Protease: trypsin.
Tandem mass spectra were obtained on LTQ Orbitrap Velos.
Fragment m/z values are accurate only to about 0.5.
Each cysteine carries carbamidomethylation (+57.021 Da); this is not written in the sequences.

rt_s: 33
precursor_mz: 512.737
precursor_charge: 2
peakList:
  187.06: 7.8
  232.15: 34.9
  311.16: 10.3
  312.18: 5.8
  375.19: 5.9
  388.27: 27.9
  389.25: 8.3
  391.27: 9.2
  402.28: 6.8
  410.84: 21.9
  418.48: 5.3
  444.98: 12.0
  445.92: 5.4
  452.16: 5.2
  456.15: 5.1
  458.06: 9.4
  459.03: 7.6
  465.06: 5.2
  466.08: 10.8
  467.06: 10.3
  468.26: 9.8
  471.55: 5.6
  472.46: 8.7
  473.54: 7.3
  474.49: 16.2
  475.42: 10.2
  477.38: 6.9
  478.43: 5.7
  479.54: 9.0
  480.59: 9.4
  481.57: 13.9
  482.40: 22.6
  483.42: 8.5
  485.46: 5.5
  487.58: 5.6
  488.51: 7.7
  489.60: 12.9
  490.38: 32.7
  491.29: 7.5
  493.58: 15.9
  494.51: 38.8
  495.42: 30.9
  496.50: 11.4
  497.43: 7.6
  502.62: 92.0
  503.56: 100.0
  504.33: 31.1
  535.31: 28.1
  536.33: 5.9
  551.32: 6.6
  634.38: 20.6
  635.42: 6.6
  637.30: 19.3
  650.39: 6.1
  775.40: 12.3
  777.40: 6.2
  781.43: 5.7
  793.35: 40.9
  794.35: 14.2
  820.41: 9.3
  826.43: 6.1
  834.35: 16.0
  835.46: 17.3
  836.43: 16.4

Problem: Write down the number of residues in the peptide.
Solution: It contains 10 residues.

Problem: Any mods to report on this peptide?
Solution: Yes. On the peptide: dioxidation on M6.

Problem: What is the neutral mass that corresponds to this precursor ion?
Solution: M = (m/z − 1.00728) × 2 = 1023.459 Da.

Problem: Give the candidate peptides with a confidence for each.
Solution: STGEVM[Dioxidation]GVGR [90%]

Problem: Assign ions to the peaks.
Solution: 503.56: p-H2O^2, 793.35: b8, 232.15: y2, 388.27: y4, 637.30: b6, 836.43: y8, 794.35: b8 isotope, 775.40: b8-H2O, 389.25: y4 isotope, 551.32: y5, 650.39: y6, 375.19: b4, 456.15: b5-H2O